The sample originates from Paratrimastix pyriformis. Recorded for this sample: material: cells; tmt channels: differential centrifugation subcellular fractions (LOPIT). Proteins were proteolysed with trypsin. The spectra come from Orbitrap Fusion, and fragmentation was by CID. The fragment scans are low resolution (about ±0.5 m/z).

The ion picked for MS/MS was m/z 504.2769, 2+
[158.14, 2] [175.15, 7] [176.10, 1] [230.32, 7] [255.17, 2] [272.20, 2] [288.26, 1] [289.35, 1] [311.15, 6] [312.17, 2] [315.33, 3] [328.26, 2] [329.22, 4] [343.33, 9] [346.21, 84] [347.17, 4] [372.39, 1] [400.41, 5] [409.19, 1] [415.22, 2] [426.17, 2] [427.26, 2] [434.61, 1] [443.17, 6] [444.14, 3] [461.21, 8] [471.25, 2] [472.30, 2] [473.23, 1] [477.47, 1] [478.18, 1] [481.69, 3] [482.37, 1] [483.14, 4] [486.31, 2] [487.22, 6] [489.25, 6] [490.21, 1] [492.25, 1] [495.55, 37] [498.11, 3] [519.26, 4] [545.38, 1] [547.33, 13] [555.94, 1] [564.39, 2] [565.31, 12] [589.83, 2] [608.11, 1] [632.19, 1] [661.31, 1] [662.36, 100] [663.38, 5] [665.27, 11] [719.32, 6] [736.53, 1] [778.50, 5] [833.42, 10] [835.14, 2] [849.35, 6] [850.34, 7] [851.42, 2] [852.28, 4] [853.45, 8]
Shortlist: {"[+229.1629]-LGFN[+0.9840]GNR": 0.99}
Mods: a TMT 6/10/11-plex tag on the N-terminus and deamidation on N4 | Precursor error: -0.6 ppm | Cleavages seen: 6 of 6 | Protein: Transmembrane 9 superfamily member (PAPYR_2327, A0ABQ8UQ47) | Position in protein: 162-168 | Neutral mass: 1006.539 Da
Annotation: y_1+ at 175.15, y_3+ at 346.21, y_4+ at 461.21, y_6+ at 665.27, b_1+ at 343.33, b_2+ at 400.41, b_3+ at 547.33, b_4+ at 662.36, b_5+ at 719.32, b_6+ at 833.42, y_1-NH3+ at 158.14, y_3-NH3+ at 329.22, y_4-H2O+ at 443.17, a_1+ at 315.33, a_3+ at 519.26, precursor-H2O++ at 495.55, b_4+ isotope at 663.38